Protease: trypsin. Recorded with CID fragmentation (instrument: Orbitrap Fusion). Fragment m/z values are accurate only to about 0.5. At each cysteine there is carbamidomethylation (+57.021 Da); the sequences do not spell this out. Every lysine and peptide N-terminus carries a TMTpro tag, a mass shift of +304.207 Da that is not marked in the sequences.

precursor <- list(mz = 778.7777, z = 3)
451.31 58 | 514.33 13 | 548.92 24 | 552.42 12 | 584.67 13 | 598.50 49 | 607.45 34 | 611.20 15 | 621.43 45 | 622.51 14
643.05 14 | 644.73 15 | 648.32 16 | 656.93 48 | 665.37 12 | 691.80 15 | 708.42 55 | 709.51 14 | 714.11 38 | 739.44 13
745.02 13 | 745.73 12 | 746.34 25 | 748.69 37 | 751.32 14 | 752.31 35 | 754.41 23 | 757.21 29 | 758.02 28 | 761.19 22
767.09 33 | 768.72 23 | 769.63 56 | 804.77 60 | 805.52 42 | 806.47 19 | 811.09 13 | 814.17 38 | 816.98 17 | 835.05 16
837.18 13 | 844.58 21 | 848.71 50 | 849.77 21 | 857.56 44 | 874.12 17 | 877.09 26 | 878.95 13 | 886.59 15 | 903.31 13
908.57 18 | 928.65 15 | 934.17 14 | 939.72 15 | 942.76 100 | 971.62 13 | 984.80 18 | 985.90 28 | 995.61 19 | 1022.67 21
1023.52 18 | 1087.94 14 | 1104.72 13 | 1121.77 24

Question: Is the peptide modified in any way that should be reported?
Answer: No modification to report.

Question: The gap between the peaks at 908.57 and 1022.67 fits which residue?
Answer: Here the gap is 114.10, a match for asparagine (N) with its residue mass of 114.04.

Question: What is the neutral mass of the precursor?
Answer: The expression (m/z − 1.00728) × 3 evaluates to 2333.311 Da.

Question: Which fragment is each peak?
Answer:
| m/z | ion |
|---|---|
| 451.31 | y1 |
| 514.33 | b8^2 |
| 548.92 | b9-H2O^2 |
| 598.50 | b10-H2O^2 |
| 607.45 | b10^2 |
| 621.43 | y3 |
| 622.51 | y3 M+1 |
| 656.93 | b11^2 |
| 708.42 | y4 |
| 709.51 | y4 M+1 |
| 714.11 | b12^2 |
| 739.44 | y12^2 |
| 814.17 | b14^2 |
| 857.56 | b15^2 |
| 877.09 | b16-H2O^2 |
| 908.57 | y6 |
| 928.65 | y16^2 |
| 942.76 | b17^2 |
| 1022.67 | y7 |
| 1023.52 | y7 M+1 |
| 1121.77 | y8 |

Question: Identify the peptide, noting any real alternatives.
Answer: SSPHGSLGSVVNSLSGLK (0.99)

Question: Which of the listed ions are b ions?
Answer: b8, b10, b11, b12, b14, b15 and b17.

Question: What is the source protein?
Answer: DENN domain-containing protein 4C (DENND4C, Q5VZ89), residues 1332 to 1349.